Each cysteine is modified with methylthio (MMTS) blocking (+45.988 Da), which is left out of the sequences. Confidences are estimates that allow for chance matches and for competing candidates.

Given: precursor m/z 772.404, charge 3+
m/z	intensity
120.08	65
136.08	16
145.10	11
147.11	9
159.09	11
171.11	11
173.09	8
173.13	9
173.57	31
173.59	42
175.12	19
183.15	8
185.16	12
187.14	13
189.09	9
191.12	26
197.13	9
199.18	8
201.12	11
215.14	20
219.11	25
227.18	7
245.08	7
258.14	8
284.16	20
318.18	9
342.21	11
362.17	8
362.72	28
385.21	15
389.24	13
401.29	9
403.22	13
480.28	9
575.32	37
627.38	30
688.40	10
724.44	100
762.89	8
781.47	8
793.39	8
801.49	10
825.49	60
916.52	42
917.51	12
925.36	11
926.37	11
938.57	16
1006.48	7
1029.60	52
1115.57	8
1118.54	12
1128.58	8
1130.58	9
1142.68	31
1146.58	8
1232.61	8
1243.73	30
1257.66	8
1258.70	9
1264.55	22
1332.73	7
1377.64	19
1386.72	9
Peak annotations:
175.12  y1 +R
401.29  y3 +LL
627.38  y5 +PE
724.44  y6 +P
362.72  y6(2+)
825.49  y7 +T
938.57  y8 +I
1257.66  y11 +GCL
1386.72  y12 +E
219.11  b2 +AF
318.18  b3 +V
1264.55  b11
1377.64  b12 +L
191.12  a2
362.17  VFD internal
120.08  imm(F)
Ranking:
- AFVFDVLHEGCLITPPELLR (very strong)
Mods: only the fixed ones | Elemental formula: C107H167N25O28S2 | Share of listed intensity explained: 40% | Backbone bonds with an ion: 11 of 19 | Protein: Peroxisomal carnitine O-octanoyltransferase (Crot, Q9DC50) | Residues: 200-219

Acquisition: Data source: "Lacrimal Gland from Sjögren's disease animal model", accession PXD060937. Species sampled: Mus musculus. Recorded for this sample: material: lacrimal gland; strain: NOR/LtJ (NOD-derived); health: Sjögren's disease model (dry eye); time: 38 weeks of age; extract: urea lysate, S-Trap tryptic digest. The peptides come from proteins digested with trypsin. Note that the data were acquired on Orbitrap Fusion ETD with HCD fragmentation.